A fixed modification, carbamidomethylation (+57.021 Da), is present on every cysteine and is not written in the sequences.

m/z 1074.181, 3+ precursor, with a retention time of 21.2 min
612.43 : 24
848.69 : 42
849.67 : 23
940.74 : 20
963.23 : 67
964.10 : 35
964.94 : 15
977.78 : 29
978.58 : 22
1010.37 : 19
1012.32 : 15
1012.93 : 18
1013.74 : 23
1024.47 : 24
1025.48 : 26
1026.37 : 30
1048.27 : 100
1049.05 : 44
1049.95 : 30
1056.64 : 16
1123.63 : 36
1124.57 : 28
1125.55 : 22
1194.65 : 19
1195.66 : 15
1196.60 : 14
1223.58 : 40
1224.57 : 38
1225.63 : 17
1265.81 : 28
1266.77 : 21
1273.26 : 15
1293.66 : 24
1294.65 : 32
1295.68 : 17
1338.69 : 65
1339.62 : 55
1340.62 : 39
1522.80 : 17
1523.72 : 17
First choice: unknown

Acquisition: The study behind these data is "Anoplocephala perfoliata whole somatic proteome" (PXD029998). Taxonomy: Anoplocephala perfoliata. Recorded for this sample: material: whole adult worms, somatic protein; extract: soluble cytosolic protein (100,000 g supernatant). Digestion was done with trypsin. Measured on Orbitrap Fusion (CID). Fragments were measured at unit resolution, so match them within 0.5 m/z.